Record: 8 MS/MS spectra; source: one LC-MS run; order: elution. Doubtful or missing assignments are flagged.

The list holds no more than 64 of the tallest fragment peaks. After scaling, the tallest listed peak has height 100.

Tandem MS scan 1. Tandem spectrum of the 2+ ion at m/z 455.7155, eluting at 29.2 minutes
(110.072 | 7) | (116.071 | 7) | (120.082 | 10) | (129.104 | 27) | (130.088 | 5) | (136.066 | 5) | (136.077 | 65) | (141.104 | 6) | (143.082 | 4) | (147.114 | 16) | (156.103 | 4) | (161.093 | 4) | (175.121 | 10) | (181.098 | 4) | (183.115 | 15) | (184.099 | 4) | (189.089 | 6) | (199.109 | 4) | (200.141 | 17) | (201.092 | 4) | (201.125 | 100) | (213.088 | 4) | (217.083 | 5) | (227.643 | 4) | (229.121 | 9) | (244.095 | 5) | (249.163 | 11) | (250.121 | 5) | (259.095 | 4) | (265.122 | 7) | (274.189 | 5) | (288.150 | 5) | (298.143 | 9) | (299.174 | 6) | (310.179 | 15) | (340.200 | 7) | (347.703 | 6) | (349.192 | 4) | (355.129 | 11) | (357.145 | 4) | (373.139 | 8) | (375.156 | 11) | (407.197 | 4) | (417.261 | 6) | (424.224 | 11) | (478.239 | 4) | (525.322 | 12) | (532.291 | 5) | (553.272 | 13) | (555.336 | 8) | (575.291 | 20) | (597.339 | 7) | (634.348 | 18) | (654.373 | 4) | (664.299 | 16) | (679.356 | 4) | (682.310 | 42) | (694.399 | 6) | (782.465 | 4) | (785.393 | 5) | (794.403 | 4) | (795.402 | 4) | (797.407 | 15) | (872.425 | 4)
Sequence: DLEQ(+0.98)NYK
Match probability: 0.98
Not ruled out: none in contention
Intensity explained: 52%
Marked peaks:
(110.072 | 7) [unassigned] | (116.071 | 7) [unassigned] | (120.082 | 10) [unassigned] | (129.104 | 27) [y1-H2O] | (130.088 | 5) [y1-NH3] | (136.066 | 5) [unassigned] | (136.077 | 65) [Imm-Y] | (141.104 | 6) [unassigned] | (143.082 | 4) [unassigned] | (147.114 | 16) [y1] | (156.103 | 4) [unassigned] | (161.093 | 4) [unassigned] | (175.121 | 10) [unassigned] | (181.098 | 4) [unassigned] | (183.115 | 15) [unassigned] | (184.099 | 4) [unassigned] | (189.089 | 6) [unassigned] | (199.109 | 4) [unassigned] | (200.141 | 17) [unassigned] | (201.092 | 4) [unassigned] | (201.125 | 100) [a2] | (213.088 | 4) [unassigned] | (217.083 | 5) [unassigned] | (227.643 | 4) [unassigned] | (229.121 | 9) [b2] | (244.095 | 5) [internal Q(+0.98)N] | (249.163 | 11) [unassigned] | (250.121 | 5) [unassigned] | (259.095 | 4) [internal EQ(+0.98)] | (265.122 | 7) [unassigned] | (274.189 | 5) [unassigned] | (288.150 | 5) [unassigned] | (298.143 | 9) [unassigned] | (299.174 | 6) [unassigned] | (310.179 | 15) [y2] | (340.200 | 7) [unassigned] | (347.703 | 6) [unassigned] | (349.192 | 4) [unassigned] | (355.129 | 11) [internal EQ(+0.98)N-H2O] | (357.145 | 4) [unassigned] | (373.139 | 8) [internal EQ(+0.98)N] | (375.156 | 11) [unassigned] | (407.197 | 4) [y3-NH3] | (417.261 | 6) [unassigned] | (424.224 | 11) [y3] | (478.239 | 4) [unassigned] | (525.322 | 12) [unassigned] | (532.291 | 5) [unassigned] | (553.272 | 13) [y4] | (555.336 | 8) [unassigned] | (575.291 | 20) [unassigned] | (597.339 | 7) [unassigned] | (634.348 | 18) [unassigned] | (654.373 | 4) [unassigned] | (664.299 | 16) [y5-H2O] | (679.356 | 4) [unassigned] | (682.310 | 42) [y5] | (694.399 | 6) [unassigned] | (782.465 | 4) [unassigned] | (785.393 | 5) [unassigned] | (794.403 | 4) [unassigned] | (795.402 | 4) [y6] | (797.407 | 15) [unassigned] | (872.425 | 4) [unassigned]

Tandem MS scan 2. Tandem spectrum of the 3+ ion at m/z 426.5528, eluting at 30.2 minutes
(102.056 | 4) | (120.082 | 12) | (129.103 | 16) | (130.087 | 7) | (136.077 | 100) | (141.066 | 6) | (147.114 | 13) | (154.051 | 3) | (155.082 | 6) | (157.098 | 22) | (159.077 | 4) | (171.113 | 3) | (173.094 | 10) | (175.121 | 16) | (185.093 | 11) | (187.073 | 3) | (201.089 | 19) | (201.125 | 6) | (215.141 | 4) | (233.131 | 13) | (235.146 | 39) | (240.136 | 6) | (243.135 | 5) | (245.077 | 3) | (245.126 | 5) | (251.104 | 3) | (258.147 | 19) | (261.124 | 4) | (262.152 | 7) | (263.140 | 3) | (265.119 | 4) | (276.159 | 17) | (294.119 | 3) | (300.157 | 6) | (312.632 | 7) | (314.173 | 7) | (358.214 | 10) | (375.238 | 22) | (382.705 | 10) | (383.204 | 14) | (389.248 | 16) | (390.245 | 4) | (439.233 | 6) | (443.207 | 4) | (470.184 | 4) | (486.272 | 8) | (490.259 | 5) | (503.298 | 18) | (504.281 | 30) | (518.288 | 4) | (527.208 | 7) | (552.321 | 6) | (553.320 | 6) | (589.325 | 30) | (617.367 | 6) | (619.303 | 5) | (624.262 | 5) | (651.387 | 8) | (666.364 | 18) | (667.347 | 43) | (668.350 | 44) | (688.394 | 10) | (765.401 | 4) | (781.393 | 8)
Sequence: TKQPGFEN(+0.98)VEK
Match probability: 0.75
Not ruled out: none in contention
Marked peaks:
(102.056 | 4) [Imm-E] | (120.082 | 12) [Imm-F] | (129.103 | 16) [y1-H2O] | (130.087 | 7) [y1-NH3] | (136.077 | 100) [unassigned] | (141.066 | 6) [unassigned] | (147.114 | 13) [y1] | (154.051 | 3) [unassigned] | (155.082 | 6) [unassigned] | (157.098 | 22) [unassigned] | (159.077 | 4) [unassigned] | (171.113 | 3) [unassigned] | (173.094 | 10) [unassigned] | (175.121 | 16) [unassigned] | (185.093 | 11) [unassigned] | (187.073 | 3) [unassigned] | (201.089 | 19) [unassigned] | (201.125 | 6) [unassigned] | (215.141 | 4) [unassigned] | (233.131 | 13) [unassigned] | (235.146 | 39) [unassigned] | (240.136 | 6) [unassigned] | (243.135 | 5) [unassigned] | (245.077 | 3) [unassigned] | (245.126 | 5) [unassigned] | (251.104 | 3) [unassigned] | (258.147 | 19) [y2-H2O] | (261.124 | 4) [unassigned] | (262.152 | 7) [unassigned] | (263.140 | 3) [unassigned] | (265.119 | 4) [unassigned] | (276.159 | 17) [y2] | (294.119 | 3) [unassigned] | (300.157 | 6) [unassigned] | (312.632 | 7) [unassigned] | (314.173 | 7) [unassigned] | (358.214 | 10) [b3] | (375.238 | 22) [unassigned] | (382.705 | 10) [unassigned] | (383.204 | 14) [unassigned] | (389.248 | 16) [unassigned] | (390.245 | 4) [unassigned] | (439.233 | 6) [unassigned] | (443.207 | 4) [unassigned] | (470.184 | 4) [unassigned] | (486.272 | 8) [unassigned] | (490.259 | 5) [y4] | (503.298 | 18) [unassigned] | (504.281 | 30) [unassigned] | (518.288 | 4) [unassigned] | (527.208 | 7) [unassigned] | (552.321 | 6) [unassigned] | (553.320 | 6) [unassigned] | (589.325 | 30) [unassigned] | (617.367 | 6) [unassigned] | (619.303 | 5) [y5] | (624.262 | 5) [unassigned] | (651.387 | 8) [unassigned] | (666.364 | 18) [unassigned] | (667.347 | 43) [unassigned] | (668.350 | 44) [unassigned] | (688.394 | 10) [unassigned] | (765.401 | 4) [unassigned] | (781.393 | 8) [unassigned]

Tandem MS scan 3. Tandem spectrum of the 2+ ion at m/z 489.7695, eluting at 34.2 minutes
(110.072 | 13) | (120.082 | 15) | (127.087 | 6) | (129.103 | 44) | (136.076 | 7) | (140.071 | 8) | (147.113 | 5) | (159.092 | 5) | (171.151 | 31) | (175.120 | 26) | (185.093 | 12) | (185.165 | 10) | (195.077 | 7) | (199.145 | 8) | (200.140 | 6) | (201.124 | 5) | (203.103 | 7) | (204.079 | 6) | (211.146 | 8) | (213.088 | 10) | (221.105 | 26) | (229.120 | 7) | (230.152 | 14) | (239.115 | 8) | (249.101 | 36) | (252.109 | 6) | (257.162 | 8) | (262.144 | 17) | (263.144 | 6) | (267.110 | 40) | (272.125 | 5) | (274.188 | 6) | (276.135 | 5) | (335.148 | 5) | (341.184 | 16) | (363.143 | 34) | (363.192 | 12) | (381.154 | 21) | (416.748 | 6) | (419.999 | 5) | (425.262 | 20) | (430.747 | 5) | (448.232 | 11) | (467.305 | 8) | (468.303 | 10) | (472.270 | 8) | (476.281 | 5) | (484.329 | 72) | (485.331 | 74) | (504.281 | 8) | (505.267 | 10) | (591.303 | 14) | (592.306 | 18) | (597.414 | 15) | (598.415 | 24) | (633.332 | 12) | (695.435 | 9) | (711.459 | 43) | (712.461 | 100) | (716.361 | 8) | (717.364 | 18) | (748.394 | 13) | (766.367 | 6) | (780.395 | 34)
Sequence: VVFQ(+0.98)TAQGK
Match probability: 0.40
Not ruled out: VVFQTAQ(+0.98)GK [0.15]
The peaks do not settle the modification site.
Marked peaks (first sequence):
(110.072 | 13) [unassigned] | (120.082 | 15) [Imm-F] | (127.087 | 6) [unassigned] | (129.103 | 44) [y1-H2O] | (136.076 | 7) [unassigned] | (140.071 | 8) [unassigned] | (147.113 | 5) [y1] | (159.092 | 5) [unassigned] | (171.151 | 31) [a2] | (175.120 | 26) [unassigned] | (185.093 | 12) [unassigned] | (185.165 | 10) [unassigned] | (195.077 | 7) [unassigned] | (199.145 | 8) [b2] | (200.140 | 6) [unassigned] | (201.124 | 5) [unassigned] | (203.103 | 7) [unassigned] | (204.079 | 6) [unassigned] | (211.146 | 8) [unassigned] | (213.088 | 10) [unassigned] | (221.105 | 26) [unassigned] | (229.120 | 7) [unassigned] | (230.152 | 14) [unassigned] | (239.115 | 8) [unassigned] | (249.101 | 36) [unassigned] | (252.109 | 6) [unassigned] | (257.162 | 8) [unassigned] | (262.144 | 17) [unassigned] | (263.144 | 6) [unassigned] | (267.110 | 40) [unassigned] | (272.125 | 5) [unassigned] | (274.188 | 6) [unassigned] | (276.135 | 5) [unassigned] | (335.148 | 5) [unassigned] | (341.184 | 16) [unassigned] | (363.143 | 34) [unassigned] | (363.192 | 12) [unassigned] | (381.154 | 21) [unassigned] | (416.748 | 6) [unassigned] | (419.999 | 5) [unassigned] | (425.262 | 20) [unassigned] | (430.747 | 5) [unassigned] | (448.232 | 11) [unassigned] | (467.305 | 8) [unassigned] | (468.303 | 10) [unassigned] | (472.270 | 8) [unassigned] | (476.281 | 5) [unassigned] | (484.329 | 72) [unassigned] | (485.331 | 74) [unassigned] | (504.281 | 8) [y5] | (505.267 | 10) [unassigned] | (591.303 | 14) [unassigned] | (592.306 | 18) [unassigned] | (597.414 | 15) [unassigned] | (598.415 | 24) [unassigned] | (633.332 | 12) [y6] | (695.435 | 9) [unassigned] | (711.459 | 43) [unassigned] | (712.461 | 100) [unassigned] | (716.361 | 8) [unassigned] | (717.364 | 18) [unassigned] | (748.394 | 13) [unassigned] | (766.367 | 6) [unassigned] | (780.395 | 34) [y7]

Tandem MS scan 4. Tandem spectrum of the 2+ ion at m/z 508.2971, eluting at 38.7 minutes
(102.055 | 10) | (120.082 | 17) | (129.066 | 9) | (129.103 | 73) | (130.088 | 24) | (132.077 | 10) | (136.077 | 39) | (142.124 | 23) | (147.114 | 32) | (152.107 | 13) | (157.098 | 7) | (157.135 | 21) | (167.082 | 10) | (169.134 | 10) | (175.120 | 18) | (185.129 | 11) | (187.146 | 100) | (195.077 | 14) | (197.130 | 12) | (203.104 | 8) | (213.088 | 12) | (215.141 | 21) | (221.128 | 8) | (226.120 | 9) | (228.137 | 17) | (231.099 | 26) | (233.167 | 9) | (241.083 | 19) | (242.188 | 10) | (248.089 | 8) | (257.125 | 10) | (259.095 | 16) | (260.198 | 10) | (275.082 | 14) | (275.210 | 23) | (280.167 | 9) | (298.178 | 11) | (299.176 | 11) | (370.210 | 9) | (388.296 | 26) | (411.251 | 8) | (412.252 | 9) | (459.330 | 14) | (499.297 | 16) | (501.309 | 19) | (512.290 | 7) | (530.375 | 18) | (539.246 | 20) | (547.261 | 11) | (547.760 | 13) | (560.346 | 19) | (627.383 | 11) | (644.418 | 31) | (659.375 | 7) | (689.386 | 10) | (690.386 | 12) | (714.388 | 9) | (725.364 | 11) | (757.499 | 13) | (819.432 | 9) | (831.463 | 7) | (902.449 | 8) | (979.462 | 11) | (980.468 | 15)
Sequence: EELNAAIKK
Match probability: 0.99
Not ruled out: none in contention
Intensity explained: 38% | Termini: one end was not made by the enzyme
Marked peaks:
(102.055 | 10) [a1] | (120.082 | 17) [unassigned] | (129.066 | 9) [unassigned] | (129.103 | 73) [y1-H2O] | (130.088 | 24) [y1-NH3] | (132.077 | 10) [unassigned] | (136.077 | 39) [unassigned] | (142.124 | 23) [unassigned] | (147.114 | 32) [y1] | (152.107 | 13) [unassigned] | (157.098 | 7) [unassigned] | (157.135 | 21) [unassigned] | (167.082 | 10) [unassigned] | (169.134 | 10) [unassigned] | (175.120 | 18) [unassigned] | (185.129 | 11) [unassigned] | (187.146 | 100) [unassigned] | (195.077 | 14) [unassigned] | (197.130 | 12) [unassigned] | (203.104 | 8) [unassigned] | (213.088 | 12) [unassigned] | (215.141 | 21) [unassigned] | (221.128 | 8) [unassigned] | (226.120 | 9) [unassigned] | (228.137 | 17) [unassigned] | (231.099 | 26) [a2] | (233.167 | 9) [unassigned] | (241.083 | 19) [b2-H2O] | (242.188 | 10) [unassigned] | (248.089 | 8) [unassigned] | (257.125 | 10) [internal NAA] | (259.095 | 16) [b2] | (260.198 | 10) [unassigned] | (275.082 | 14) [unassigned] | (275.210 | 23) [y2] | (280.167 | 9) [unassigned] | (298.178 | 11) [unassigned] | (299.176 | 11) [internal LNA] | (370.210 | 9) [internal LNAA] | (388.296 | 26) [y3] | (411.251 | 8) [unassigned] | (412.252 | 9) [unassigned] | (459.330 | 14) [y4] | (499.297 | 16) [prec-H2O 2+] | (501.309 | 19) [unassigned] | (512.290 | 7) [unassigned] | (530.375 | 18) [y5] | (539.246 | 20) [b5-H2O] | (547.261 | 11) [unassigned] | (547.760 | 13) [unassigned] | (560.346 | 19) [unassigned] | (627.383 | 11) [y6-NH3] | (644.418 | 31) [y6] | (659.375 | 7) [unassigned] | (689.386 | 10) [unassigned] | (690.386 | 12) [unassigned] | (714.388 | 9) [unassigned] | (725.364 | 11) [unassigned] | (757.499 | 13) [y7] | (819.432 | 9) [unassigned] | (831.463 | 7) [unassigned] | (902.449 | 8) [unassigned] | (979.462 | 11) [unassigned] | (980.468 | 15) [unassigned]

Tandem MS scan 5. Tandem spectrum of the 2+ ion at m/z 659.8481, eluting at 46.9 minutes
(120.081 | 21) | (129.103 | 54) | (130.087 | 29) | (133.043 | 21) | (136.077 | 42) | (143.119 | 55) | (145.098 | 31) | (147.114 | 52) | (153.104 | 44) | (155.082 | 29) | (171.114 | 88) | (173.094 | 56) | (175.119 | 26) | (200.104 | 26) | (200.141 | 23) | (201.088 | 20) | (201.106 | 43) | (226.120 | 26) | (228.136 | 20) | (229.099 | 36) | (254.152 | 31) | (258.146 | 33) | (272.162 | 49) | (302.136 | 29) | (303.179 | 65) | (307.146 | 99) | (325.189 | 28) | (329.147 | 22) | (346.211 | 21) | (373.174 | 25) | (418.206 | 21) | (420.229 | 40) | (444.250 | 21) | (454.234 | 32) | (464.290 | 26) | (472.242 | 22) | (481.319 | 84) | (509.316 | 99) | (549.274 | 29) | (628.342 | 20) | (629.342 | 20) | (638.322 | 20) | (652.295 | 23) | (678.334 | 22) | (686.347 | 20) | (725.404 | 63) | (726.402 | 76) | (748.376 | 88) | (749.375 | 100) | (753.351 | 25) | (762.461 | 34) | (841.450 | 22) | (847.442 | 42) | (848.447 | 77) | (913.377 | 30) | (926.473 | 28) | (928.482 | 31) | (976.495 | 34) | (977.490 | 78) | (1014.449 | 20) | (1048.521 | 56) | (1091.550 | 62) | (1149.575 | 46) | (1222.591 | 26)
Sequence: VATAEVAQQ(+0.98)IC(+57.02)K
Match probability: 0.85
Not ruled out: none in contention
Intensity explained: 36%
Marked peaks:
(120.081 | 21) [unassigned] | (129.103 | 54) [y1-H2O] | (130.087 | 29) [y1-NH3] | (133.043 | 21) [Imm-C(cam)] | (136.077 | 42) [unassigned] | (143.119 | 55) [a2] | (145.098 | 31) [unassigned] | (147.114 | 52) [y1] | (153.104 | 44) [b2-H2O] | (155.082 | 29) [unassigned] | (171.114 | 88) [b2] | (173.094 | 56) [unassigned] | (175.119 | 26) [unassigned] | (200.104 | 26) [unassigned] | (200.141 | 23) [unassigned] | (201.088 | 20) [unassigned] | (201.106 | 43) [unassigned] | (226.120 | 26) [unassigned] | (228.136 | 20) [unassigned] | (229.099 | 36) [unassigned] | (254.152 | 31) [b3-H2O] | (258.146 | 33) [unassigned] | (272.162 | 49) [b3] | (302.136 | 29) [internal TAE] | (303.179 | 65) [unassigned] | (307.146 | 99) [y2] | (325.189 | 28) [b4-H2O] | (329.147 | 22) [internal AQQ(+0.98)] | (346.211 | 21) [unassigned] | (373.174 | 25) [internal ATAE] | (418.206 | 21) [unassigned] | (420.229 | 40) [y3] | (444.250 | 21) [a5] | (454.234 | 32) [b5-H2O] | (464.290 | 26) [unassigned] | (472.242 | 22) [b5] | (481.319 | 84) [unassigned] | (509.316 | 99) [unassigned] | (549.274 | 29) [y4] | (628.342 | 20) [unassigned] | (629.342 | 20) [unassigned] | (638.322 | 20) [unassigned] | (652.295 | 23) [unassigned] | (678.334 | 22) [unassigned] | (686.347 | 20) [unassigned] | (725.404 | 63) [unassigned] | (726.402 | 76) [unassigned] | (748.376 | 88) [y6] | (749.375 | 100) [unassigned] | (753.351 | 25) [unassigned] | (762.461 | 34) [unassigned] | (841.450 | 22) [unassigned] | (847.442 | 42) [y7] | (848.447 | 77) [unassigned] | (913.377 | 30) [unassigned] | (926.473 | 28) [unassigned] | (928.482 | 31) [unassigned] | (976.495 | 34) [y8] | (977.490 | 78) [unassigned] | (1014.449 | 20) [unassigned] | (1048.521 | 56) [unassigned] | (1091.550 | 62) [unassigned] | (1149.575 | 46) [unassigned] | (1222.591 | 26) [unassigned]

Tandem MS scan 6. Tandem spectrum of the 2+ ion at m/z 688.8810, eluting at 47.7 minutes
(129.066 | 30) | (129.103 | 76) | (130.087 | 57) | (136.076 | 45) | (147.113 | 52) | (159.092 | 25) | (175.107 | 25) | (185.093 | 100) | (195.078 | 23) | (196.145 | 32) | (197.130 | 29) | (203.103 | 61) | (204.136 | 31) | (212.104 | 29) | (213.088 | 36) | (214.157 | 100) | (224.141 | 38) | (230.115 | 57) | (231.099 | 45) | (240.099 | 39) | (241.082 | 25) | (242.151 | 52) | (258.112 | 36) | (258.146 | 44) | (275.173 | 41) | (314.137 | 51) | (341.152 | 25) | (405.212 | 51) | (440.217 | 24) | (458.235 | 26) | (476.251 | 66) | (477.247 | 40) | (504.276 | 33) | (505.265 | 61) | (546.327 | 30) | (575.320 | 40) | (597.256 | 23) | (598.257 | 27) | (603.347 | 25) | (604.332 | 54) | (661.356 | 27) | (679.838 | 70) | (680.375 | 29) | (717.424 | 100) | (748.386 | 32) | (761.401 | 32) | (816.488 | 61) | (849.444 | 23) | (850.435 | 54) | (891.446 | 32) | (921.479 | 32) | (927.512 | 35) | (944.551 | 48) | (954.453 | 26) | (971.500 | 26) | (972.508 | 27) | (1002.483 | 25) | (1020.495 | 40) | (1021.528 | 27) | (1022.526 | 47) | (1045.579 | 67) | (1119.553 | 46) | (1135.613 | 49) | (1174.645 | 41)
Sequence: QILTATSDGTIAGK with an M+1 precursor
Match probability: 0.99
Not ruled out: none in contention
Intensity explained: 25%
Marked peaks:
(129.066 | 30) [unassigned] | (129.103 | 76) [y1-H2O] | (130.087 | 57) [y1-NH3] | (136.076 | 45) [unassigned] | (147.113 | 52) [y1] | (159.092 | 25) [unassigned] | (175.107 | 25) [unassigned] | (185.093 | 100) [unassigned] | (195.078 | 23) [unassigned] | (196.145 | 32) [unassigned] | (197.130 | 29) [unassigned] | (203.103 | 61) [unassigned] | (204.136 | 31) [y2] | (212.104 | 29) [unassigned] | (213.088 | 36) [unassigned] | (214.157 | 100) [a2] | (224.141 | 38) [b2-H2O] | (230.115 | 57) [unassigned] | (231.099 | 45) [unassigned] | (240.099 | 39) [unassigned] | (241.082 | 25) [unassigned] | (242.151 | 52) [b2] | (258.112 | 36) [unassigned] | (258.146 | 44) [y3-NH3] | (275.173 | 41) [y3] | (314.137 | 51) [unassigned] | (341.152 | 25) [unassigned] | (405.212 | 51) [unassigned] | (440.217 | 24) [unassigned] | (458.235 | 26) [unassigned] | (476.251 | 66) [unassigned] | (477.247 | 40) [unassigned] | (504.276 | 33) [unassigned] | (505.265 | 61) [unassigned] | (546.327 | 30) [y6] | (575.320 | 40) [unassigned] | (597.256 | 23) [unassigned] | (598.257 | 27) [unassigned] | (603.347 | 25) [unassigned] | (604.332 | 54) [unassigned] | (661.356 | 27) [y7] | (679.838 | 70) [unassigned] | (680.375 | 29) [unassigned] | (717.424 | 100) [unassigned] | (748.386 | 32) [y8] | (761.401 | 32) [unassigned] | (816.488 | 61) [unassigned] | (849.444 | 23) [y9] | (850.435 | 54) [unassigned] | (891.446 | 32) [unassigned] | (921.479 | 32) [unassigned] | (927.512 | 35) [unassigned] | (944.551 | 48) [unassigned] | (954.453 | 26) [unassigned] | (971.500 | 26) [unassigned] | (972.508 | 27) [unassigned] | (1002.483 | 25) [unassigned] | (1020.495 | 40) [unassigned] | (1021.528 | 27) [y11] | (1022.526 | 47) [y11 13C] | (1045.579 | 67) [unassigned] | (1119.553 | 46) [unassigned] | (1135.613 | 49) [unassigned] | (1174.645 | 41) [unassigned]

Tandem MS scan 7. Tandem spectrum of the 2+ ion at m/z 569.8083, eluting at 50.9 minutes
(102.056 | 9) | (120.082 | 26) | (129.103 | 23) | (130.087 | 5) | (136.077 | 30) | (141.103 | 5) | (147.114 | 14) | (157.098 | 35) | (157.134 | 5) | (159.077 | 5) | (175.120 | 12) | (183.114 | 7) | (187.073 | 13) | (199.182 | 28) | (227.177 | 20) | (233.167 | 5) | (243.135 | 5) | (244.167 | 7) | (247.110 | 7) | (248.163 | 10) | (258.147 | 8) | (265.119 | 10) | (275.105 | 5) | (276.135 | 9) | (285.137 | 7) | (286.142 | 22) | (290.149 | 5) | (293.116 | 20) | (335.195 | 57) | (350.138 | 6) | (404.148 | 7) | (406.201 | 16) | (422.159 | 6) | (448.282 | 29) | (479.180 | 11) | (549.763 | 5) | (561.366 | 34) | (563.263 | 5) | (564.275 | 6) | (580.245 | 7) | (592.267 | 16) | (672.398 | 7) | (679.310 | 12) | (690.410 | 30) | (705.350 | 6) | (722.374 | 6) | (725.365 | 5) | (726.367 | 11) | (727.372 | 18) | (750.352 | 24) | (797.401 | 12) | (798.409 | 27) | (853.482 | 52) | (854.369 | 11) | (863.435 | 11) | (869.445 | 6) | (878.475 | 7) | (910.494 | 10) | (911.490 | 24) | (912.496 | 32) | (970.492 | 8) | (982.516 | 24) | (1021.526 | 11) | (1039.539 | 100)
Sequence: VGEYQ(+0.98)LISTK
Match probability: 0.99
Not ruled out: none in contention
Intensity explained: 64%
Marked peaks:
(102.056 | 9) [Imm-E] | (120.082 | 26) [unassigned] | (129.103 | 23) [a2] | (130.087 | 5) [y1-NH3] | (136.077 | 30) [Imm-Y] | (141.103 | 5) [unassigned] | (147.114 | 14) [y1] | (157.098 | 35) [b2] | (157.134 | 5) [unassigned] | (159.077 | 5) [internal GE-CO] | (175.120 | 12) [unassigned] | (183.114 | 7) [unassigned] | (187.073 | 13) [internal GE] | (199.182 | 28) [internal LI-CO] | (227.177 | 20) [internal LI] | (233.167 | 5) [unassigned] | (243.135 | 5) [internal Q(+0.98)L] | (244.167 | 7) [unassigned] | (247.110 | 7) [unassigned] | (248.163 | 10) [y2] | (258.147 | 8) [a3] | (265.119 | 10) [internal EY-CO] | (275.105 | 5) [internal EY-H2O] | (276.135 | 9) [unassigned] | (285.137 | 7) [unassigned] | (286.142 | 22) [b3] | (290.149 | 5) [unassigned] | (293.116 | 20) [internal EY] | (335.195 | 57) [y3] | (350.138 | 6) [internal GEY] | (404.148 | 7) [internal EYQ(+0.98)-H2O] | (406.201 | 16) [internal YQ(+0.98)L] | (422.159 | 6) [internal EYQ(+0.98)] | (448.282 | 29) [y4] | (479.180 | 11) [internal GEYQ(+0.98)] | (549.763 | 5) [unassigned] | (561.366 | 34) [y5] | (563.263 | 5) [unassigned] | (564.275 | 6) [unassigned] | (580.245 | 7) [unassigned] | (592.267 | 16) [unassigned] | (672.398 | 7) [y6-H2O] | (679.310 | 12) [unassigned] | (690.410 | 30) [y6] | (705.350 | 6) [unassigned] | (722.374 | 6) [unassigned] | (725.365 | 5) [unassigned] | (726.367 | 11) [unassigned] | (727.372 | 18) [unassigned] | (750.352 | 24) [unassigned] | (797.401 | 12) [unassigned] | (798.409 | 27) [unassigned] | (853.482 | 52) [y7] | (854.369 | 11) [unassigned] | (863.435 | 11) [unassigned] | (869.445 | 6) [unassigned] | (878.475 | 7) [unassigned] | (910.494 | 10) [unassigned] | (911.490 | 24) [unassigned] | (912.496 | 32) [unassigned] | (970.492 | 8) [unassigned] | (982.516 | 24) [y8] | (1021.526 | 11) [y9-H2O] | (1039.539 | 100) [y9]

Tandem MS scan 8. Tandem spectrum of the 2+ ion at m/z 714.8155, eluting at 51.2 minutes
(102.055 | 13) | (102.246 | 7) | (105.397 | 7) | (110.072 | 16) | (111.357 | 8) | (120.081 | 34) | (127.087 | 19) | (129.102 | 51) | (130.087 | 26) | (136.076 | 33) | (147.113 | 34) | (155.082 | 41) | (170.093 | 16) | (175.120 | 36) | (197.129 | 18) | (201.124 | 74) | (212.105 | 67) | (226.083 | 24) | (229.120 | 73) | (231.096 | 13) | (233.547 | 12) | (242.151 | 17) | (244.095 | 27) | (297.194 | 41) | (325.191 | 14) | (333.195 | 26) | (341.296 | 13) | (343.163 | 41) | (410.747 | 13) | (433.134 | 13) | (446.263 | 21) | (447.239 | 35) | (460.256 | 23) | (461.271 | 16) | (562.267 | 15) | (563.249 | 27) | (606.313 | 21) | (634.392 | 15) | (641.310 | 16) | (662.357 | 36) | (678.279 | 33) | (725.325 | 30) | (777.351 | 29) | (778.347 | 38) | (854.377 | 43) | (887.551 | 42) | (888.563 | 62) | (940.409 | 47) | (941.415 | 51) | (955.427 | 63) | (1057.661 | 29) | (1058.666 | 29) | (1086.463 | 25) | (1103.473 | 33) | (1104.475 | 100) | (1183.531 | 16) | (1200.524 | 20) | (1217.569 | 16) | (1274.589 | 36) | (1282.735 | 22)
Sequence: VENMTEYN(+0.98)NWK
Match probability: 0.95
Not ruled out: none in contention
Intensity explained: 33%
Marked peaks:
(102.055 | 13) [Imm-E] | (102.246 | 7) [unassigned] | (105.397 | 7) [unassigned] | (110.072 | 16) [unassigned] | (111.357 | 8) [unassigned] | (120.081 | 34) [unassigned] | (127.087 | 19) [unassigned] | (129.102 | 51) [y1-H2O] | (130.087 | 26) [y1-NH3] | (136.076 | 33) [Imm-Y] | (147.113 | 34) [y1] | (155.082 | 41) [unassigned] | (170.093 | 16) [unassigned] | (175.120 | 36) [unassigned] | (197.129 | 18) [unassigned] | (201.124 | 74) [a2] | (212.105 | 67) [unassigned] | (226.083 | 24) [unassigned] | (229.120 | 73) [b2] | (231.096 | 13) [unassigned] | (233.547 | 12) [unassigned] | (242.151 | 17) [unassigned] | (244.095 | 27) [unassigned] | (297.194 | 41) [unassigned] | (325.191 | 14) [unassigned] | (333.195 | 26) [y2] | (341.296 | 13) [unassigned] | (343.163 | 41) [b3] | (410.747 | 13) [unassigned] | (433.134 | 13) [unassigned] | (446.263 | 21) [unassigned] | (447.239 | 35) [y3] | (460.256 | 23) [unassigned] | (461.271 | 16) [unassigned] | (562.267 | 15) [y4] | (563.249 | 27) [unassigned] | (606.313 | 21) [unassigned] | (634.392 | 15) [unassigned] | (641.310 | 16) [unassigned] | (662.357 | 36) [unassigned] | (678.279 | 33) [unassigned] | (725.325 | 30) [y5] | (777.351 | 29) [unassigned] | (778.347 | 38) [unassigned] | (854.377 | 43) [y6] | (887.551 | 42) [unassigned] | (888.563 | 62) [unassigned] | (940.409 | 47) [unassigned] | (941.415 | 51) [unassigned] | (955.427 | 63) [y7] | (1057.661 | 29) [unassigned] | (1058.666 | 29) [unassigned] | (1086.463 | 25) [y8] | (1103.473 | 33) [unassigned] | (1104.475 | 100) [unassigned] | (1183.531 | 16) [unassigned] | (1200.524 | 20) [y9] | (1217.569 | 16) [unassigned] | (1274.589 | 36) [unassigned] | (1282.735 | 22) [unassigned]

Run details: Enzyme: trypsin. Tandem mass spectra were obtained on Orbitrap Fusion Lumos by means of HCD fragmentation.